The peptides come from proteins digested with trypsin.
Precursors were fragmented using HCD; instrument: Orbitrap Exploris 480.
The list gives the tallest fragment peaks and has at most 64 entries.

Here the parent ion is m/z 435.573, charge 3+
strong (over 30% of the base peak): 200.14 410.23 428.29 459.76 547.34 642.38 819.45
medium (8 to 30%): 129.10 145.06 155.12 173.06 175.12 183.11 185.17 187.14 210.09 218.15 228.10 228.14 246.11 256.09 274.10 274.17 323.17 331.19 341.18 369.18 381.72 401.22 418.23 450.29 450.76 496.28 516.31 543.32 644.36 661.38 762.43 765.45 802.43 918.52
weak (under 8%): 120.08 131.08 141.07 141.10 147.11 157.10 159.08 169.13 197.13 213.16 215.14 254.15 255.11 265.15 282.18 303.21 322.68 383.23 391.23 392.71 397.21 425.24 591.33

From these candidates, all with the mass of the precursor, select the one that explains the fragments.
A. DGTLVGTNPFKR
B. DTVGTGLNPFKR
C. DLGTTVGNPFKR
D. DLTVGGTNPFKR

A

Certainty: secure, 99%
Explained peaks:
120.08	imm(F)
129.10	int(VG-CO)
131.08	int(GT-CO)
141.07	int(GT-H2O)
145.06	a2
157.10	int(VG)
159.08	int(GT)
173.06	b2
175.12	y1
185.17	int(LV-CO)
187.14	int(TL-CO)
197.13	int(TL-H2O)
213.16	int(LV)
215.14	int(TL)
246.11	a3
256.09	b3-H2O
274.10	b3
274.17	y4++
303.21	y2
322.68	y5-NH3++
331.19	y5++
369.18	b4-H2O
381.72	y6++
401.22	y7-H2O++
410.23	y7++
450.29	y3
450.76	y8-H2O++
459.76	y8++
516.31	y9++
547.34	y4
644.36	y5-NH3
661.38	y5
762.43	y6
802.43	y7-NH3
819.45	y7
918.52	y8